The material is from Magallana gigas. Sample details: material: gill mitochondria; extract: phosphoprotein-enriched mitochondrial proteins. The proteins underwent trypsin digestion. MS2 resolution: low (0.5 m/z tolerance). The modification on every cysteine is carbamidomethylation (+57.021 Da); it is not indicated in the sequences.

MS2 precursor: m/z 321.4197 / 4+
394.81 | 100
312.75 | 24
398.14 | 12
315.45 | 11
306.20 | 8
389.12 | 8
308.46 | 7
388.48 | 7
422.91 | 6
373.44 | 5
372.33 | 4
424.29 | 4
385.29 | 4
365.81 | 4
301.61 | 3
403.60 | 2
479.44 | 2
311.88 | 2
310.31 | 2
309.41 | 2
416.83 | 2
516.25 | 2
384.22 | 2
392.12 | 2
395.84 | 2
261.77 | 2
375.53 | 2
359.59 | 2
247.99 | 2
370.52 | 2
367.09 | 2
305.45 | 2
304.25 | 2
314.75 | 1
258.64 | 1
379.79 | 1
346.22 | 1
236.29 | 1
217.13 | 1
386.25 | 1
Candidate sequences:
1. TSHITNLMHTK, 0.99
PTMs: none
Monoisotopic mass: 1281.6500 Da
Precursor mass error: -0.2 ppm
Matched intensity: 53%
Cleavages seen: 7 of 10
Observed mass: 1281.650 Da
Stretches of unproven order: S2-H3, H9-K11
Identified fragments:
mz,ion
315.45,y5 2+
372.33,y6 2+
385.29,y3
386.25,y3 iso1
394.81,y10 3+
422.91,y7 2+
479.44,y8 2+
516.25,y4